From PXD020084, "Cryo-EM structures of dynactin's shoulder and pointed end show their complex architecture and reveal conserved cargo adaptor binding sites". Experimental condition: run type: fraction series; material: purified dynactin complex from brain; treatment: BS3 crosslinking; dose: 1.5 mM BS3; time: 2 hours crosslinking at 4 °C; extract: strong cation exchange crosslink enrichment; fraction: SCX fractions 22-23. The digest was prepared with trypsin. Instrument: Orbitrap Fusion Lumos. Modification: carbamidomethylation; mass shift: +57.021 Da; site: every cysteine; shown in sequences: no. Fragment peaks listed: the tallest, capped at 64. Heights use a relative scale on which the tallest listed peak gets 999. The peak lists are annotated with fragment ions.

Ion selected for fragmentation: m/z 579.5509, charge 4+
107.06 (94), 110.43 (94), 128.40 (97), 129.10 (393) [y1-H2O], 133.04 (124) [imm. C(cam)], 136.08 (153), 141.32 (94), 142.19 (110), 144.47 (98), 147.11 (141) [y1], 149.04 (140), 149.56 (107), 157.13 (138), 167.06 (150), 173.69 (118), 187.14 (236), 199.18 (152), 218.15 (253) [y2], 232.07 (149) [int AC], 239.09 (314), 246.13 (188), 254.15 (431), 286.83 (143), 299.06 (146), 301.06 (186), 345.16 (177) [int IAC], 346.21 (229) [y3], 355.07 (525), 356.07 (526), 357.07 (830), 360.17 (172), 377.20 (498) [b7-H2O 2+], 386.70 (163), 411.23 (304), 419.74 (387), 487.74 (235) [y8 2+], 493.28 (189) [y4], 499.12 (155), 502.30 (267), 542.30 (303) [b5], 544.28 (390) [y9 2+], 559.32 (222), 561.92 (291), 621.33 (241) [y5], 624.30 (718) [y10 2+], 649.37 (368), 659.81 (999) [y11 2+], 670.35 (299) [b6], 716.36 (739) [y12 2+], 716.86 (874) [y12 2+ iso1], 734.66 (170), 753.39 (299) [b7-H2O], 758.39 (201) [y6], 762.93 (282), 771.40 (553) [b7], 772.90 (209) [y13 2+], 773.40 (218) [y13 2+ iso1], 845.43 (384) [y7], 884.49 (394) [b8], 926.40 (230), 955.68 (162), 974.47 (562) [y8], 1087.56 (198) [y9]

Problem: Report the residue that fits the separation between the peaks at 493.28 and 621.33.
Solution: The gap amounts to 128.05; the matching residue is glutamine (Q) at residue mass 128.06.

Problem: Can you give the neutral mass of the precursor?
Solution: (m/z − 1.00728) × 4 = 2314.174 Da.

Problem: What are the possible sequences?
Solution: KIDGQQTIIACIESHQFQAK (confidence 99%)

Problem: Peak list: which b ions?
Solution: b5, b6, b7 and b8.

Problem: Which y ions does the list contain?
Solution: y1, y2, y3, y4, y5, y6, y7, y8, y9, y10, y11, y12 and y13.

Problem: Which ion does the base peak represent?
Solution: m/z 659.81 = y11 2+; the last 11 residues (ACIESHQFQAK), charge 2+.